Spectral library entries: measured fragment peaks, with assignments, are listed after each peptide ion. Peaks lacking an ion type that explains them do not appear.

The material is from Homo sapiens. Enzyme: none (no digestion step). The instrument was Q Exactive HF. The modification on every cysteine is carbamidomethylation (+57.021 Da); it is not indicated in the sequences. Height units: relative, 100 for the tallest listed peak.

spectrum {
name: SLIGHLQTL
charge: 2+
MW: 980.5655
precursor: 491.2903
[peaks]
74.06|9 (immonium T)
86.10|37 (immonium L/I)
110.07|3 (immonium H)
132.10|14 (y1)
173.13|100 (a2)
201.12|29 (b2)
215.14|4 (y2-H2O)
233.15|16 (y2)
308.17|14 (IGH internal)
421.26|10 (LIGH internal)
436.23|5 (GHLQ internal)
508.29|4 (b5)
611.35|4 (y5)
621.37|5 (b6)
650.36|9 (y6-H2O)
668.37|6 (y6)
749.43|6 (b7)
763.45|4 (y7-H2O)
781.45|18 (y7)
}
Chance of being right: 99%